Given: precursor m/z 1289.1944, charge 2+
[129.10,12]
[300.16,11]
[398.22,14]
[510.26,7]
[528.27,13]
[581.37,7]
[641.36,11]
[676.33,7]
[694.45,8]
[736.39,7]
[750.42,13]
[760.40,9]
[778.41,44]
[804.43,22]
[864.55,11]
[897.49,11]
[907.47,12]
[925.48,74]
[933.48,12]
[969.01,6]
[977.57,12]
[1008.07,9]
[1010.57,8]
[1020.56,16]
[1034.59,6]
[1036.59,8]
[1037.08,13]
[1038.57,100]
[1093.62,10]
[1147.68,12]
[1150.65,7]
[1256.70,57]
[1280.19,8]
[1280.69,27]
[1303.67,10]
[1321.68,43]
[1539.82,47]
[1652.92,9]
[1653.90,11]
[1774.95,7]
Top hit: EVALDLHFIPADPLLEKLGINME (confidence 0.99)
Modifications: none | Formula: C118H189N27O35S | Precursor error: +7.1 ppm | Share of listed intensity explained: 82% | Bond coverage: 10 of 22 | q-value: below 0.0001 | Species: Methanococcus maripaludis | Measured neutral mass: 2576.374 Da
Peak annotations: {"b3": 300.16, "internal-LHF": 398.22, "b5-H2O": 510.26, "b5": 528.27, "internal-PLLEK": 581.37, "b6": 641.36, "internal-PLLEKL": 694.45, "a7": 750.42, "b7-H2O": 760.40, "b7": 778.41, "y7": 804.43, "a8": 897.49, "b8-H2O": 907.47, "b8": 925.48, "y8": 933.48, "y17 2+": 969.01, "b18 2+": 1008.07, "a9": 1010.57, "b9-H2O": 1020.56, "b9": 1038.57, "y11": 1256.70, "p-H2O 2+": 1280.19, "p-NH3 2+": 1280.69, "b12-H2O": 1303.67, "b12": 1321.68, "y14": 1539.82}

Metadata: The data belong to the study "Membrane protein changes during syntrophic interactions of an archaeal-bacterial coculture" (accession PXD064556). The study's record names Nitratidesulfovibrio vulgaris str. Hildenborough and Methanococcus maripaludis S2. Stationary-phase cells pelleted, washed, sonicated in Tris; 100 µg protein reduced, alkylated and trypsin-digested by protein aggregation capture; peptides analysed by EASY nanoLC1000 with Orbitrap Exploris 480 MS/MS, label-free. Experimental condition: material: whole cells; medium: CCMA medium, anaerobic, 37 °C; time: stationary phase. Digestion enzyme: trypsin. Instrument used: Orbitrap Exploris 480. Fragmentation used: HCD.